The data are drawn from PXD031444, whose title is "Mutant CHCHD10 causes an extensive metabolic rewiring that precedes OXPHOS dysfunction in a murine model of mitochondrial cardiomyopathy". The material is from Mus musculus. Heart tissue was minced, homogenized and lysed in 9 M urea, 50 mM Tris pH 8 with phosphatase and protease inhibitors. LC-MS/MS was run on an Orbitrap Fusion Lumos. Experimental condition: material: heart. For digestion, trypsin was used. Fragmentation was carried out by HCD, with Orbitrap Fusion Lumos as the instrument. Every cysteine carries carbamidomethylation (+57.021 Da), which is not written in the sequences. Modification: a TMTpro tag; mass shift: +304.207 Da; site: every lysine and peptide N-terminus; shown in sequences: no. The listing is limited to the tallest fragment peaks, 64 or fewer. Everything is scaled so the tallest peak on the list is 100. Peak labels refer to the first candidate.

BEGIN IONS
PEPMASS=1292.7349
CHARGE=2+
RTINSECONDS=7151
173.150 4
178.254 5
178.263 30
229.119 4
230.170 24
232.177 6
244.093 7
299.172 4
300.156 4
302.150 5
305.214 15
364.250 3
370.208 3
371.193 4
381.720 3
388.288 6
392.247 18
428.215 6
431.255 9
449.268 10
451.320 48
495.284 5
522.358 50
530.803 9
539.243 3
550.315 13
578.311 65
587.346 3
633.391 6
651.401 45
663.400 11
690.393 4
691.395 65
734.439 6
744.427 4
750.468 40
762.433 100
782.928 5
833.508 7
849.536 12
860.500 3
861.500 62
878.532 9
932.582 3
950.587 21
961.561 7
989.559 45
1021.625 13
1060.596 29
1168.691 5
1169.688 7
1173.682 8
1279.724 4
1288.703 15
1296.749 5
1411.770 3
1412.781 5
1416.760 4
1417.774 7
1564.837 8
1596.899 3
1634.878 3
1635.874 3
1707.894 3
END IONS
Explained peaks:
y1+	451.320
y2+	522.358
y3+	651.401
y4+	750.468
y5+	849.536
y6+	950.587
y7+	1021.625
y8+	1168.691
y9+	1296.749
y10+	1411.770
b1+	392.247
b2+	449.268
b3+	578.311
b4+	691.395
b5+	762.433
b6+	861.500
b7+	989.559
b8+	1060.596
b9+	1173.682
b10+	1288.703
b11+	1416.760
b13+	1634.878
y3-H2O+	633.391
y6-H2O+	932.582
y9-NH3+	1279.724
b2-H2O+	431.255
b5-H2O+	744.427
a1+	364.250
a3+	550.315
a4+	663.400
a5+	734.439
a6+	833.508
a7+	961.561
LD internal	229.119
DQ internal	244.093
AVQ internal	299.172
GEL internal	300.156
AVQA internal	370.208
GELA internal	371.193
QALD internal	428.215
intact tag	305.214
y10+ iso1	1412.781
b11+ iso1	1417.774
b13+ iso1	1635.874
Peptide: SGELAVQALDQFATVVEAK (prob. 0.99)
Mods: only the fixed ones; Elemental formula: C103[13C]14H192N24[15N]4O36; Calculated mass: 2583.4405 Da; Precursor mass error: +5.7 ppm; Intensity explained: 85%; Cleavages seen: 18 of 18; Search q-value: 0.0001; Protein: Very long-chain specific acyl-CoA dehydrogenase, mitochondrial (Acadvl, P50544); Protein positions: 533-551; Taxon: Mus musculus; Measured neutral mass: 2583.455 Da; Residues the ladder does not order: none